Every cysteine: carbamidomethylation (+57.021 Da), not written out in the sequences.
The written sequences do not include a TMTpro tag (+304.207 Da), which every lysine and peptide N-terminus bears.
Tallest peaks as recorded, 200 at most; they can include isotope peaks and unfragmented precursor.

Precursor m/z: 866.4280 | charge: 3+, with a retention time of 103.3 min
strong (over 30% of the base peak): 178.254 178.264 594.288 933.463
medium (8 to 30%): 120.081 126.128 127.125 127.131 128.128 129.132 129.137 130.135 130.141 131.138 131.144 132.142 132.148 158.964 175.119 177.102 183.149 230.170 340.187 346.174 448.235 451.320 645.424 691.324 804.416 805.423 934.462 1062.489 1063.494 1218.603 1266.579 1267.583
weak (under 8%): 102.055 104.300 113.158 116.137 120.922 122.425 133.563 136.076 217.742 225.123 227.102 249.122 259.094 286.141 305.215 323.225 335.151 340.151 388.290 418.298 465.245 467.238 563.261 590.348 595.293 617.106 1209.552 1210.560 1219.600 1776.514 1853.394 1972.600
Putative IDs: {"CQ[+0.9840]PLELDGLGFEELQDLCR": 0.99}
Modifications: deamidation on Q2 | Chemical formula: C105[13C]7H178N26[15N]2O38S2 | Intensity explained: 67% | Precursor neutral mass: 2596.262 Da
Fragment matches:
| m/z | ion |
|---|---|
| 102.06 | imm(E) |
| 120.08 | imm(F) |
| 126.13 | reporter |
| 127.13 | reporter |
| 127.13 | reporter |
| 128.13 | reporter |
| 129.13 | reporter |
| 129.14 | reporter |
| 130.14 | reporter |
| 130.14 | reporter |
| 131.14 | reporter |
| 131.14 | reporter |
| 132.14 | reporter |
| 132.15 | reporter |
| 175.12 | y1 |
| 227.10 | int. Q[+0.9840]P |
| 259.09 | int. EE |
| 286.14 | int. LDG |
| 305.22 | tag ion |
| 335.15 | y2 |
| 340.19 | int. Q[+0.9840]PL |
| 448.24 | y3 |
| 465.25 | b1 |
| 563.26 | y4 |
| 594.29 | b2 |
| 595.29 | b2 13C |
| 691.32 | y5 |
| 804.42 | b4 |
| 805.42 | b4 13C |
| 933.46 | b5 |
| 934.46 | b5 13C |
| 1062.49 | y8 |
| 1063.49 | y8 13C |
| 1209.55 | y9 |
| 1210.56 | y9 13C |
| 1218.60 | b8 |
| 1219.60 | b8 13C |
| 1266.58 | y10 |
| 1267.58 | y10 13C |

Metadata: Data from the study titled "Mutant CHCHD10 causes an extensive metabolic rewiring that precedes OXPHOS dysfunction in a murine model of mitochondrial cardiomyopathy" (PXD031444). The specimen is from Mus musculus. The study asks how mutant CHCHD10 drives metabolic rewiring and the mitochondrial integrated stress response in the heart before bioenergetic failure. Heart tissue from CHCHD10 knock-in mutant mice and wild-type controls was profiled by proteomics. The proteins were cleaved with trypsin. Fragmentation: HCD; instrument: Orbitrap Fusion Lumos.